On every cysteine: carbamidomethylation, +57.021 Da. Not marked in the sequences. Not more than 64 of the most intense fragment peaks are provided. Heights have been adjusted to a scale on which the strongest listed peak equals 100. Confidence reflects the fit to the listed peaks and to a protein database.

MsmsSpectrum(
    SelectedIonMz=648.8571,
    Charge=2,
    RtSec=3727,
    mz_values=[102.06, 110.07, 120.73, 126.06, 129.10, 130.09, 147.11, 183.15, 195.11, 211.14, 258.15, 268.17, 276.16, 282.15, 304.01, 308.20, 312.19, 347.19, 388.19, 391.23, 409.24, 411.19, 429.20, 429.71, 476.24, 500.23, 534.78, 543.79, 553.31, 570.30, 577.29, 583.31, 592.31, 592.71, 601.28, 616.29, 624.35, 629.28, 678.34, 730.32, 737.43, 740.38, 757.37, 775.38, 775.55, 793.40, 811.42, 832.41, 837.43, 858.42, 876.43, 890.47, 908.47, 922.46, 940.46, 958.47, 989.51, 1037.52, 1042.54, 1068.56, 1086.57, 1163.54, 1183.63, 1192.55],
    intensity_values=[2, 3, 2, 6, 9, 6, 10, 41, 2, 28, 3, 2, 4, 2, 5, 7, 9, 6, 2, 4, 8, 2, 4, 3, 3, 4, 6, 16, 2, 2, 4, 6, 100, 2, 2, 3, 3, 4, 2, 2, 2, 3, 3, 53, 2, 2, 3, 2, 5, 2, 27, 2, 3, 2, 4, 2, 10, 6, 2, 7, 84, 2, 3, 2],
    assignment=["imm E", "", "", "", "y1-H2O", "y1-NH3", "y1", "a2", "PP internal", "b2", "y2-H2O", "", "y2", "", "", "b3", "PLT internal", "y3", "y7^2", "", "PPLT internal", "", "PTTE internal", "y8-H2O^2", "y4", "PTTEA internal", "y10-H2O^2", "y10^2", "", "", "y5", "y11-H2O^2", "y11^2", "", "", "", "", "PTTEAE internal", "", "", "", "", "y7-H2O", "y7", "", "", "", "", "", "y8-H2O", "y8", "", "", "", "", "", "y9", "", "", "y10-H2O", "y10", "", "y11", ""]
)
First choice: IPPLTPTTEAEK (confidence 99%)
Modified residues: none | Molecular formula: C58H97N13O20 | Explained intensity: 85% | Measured neutral mass: 1295.700 Da

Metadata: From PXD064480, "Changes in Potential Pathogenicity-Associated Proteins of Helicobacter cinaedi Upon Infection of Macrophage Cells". Species: Helicobacter cinaedi CCUG 18818 = ATCC BAA-847. Sample details: strain: ATCC BAA-847. Proteins were proteolysed with trypsin. The peptides were measured on Q Exactive HF.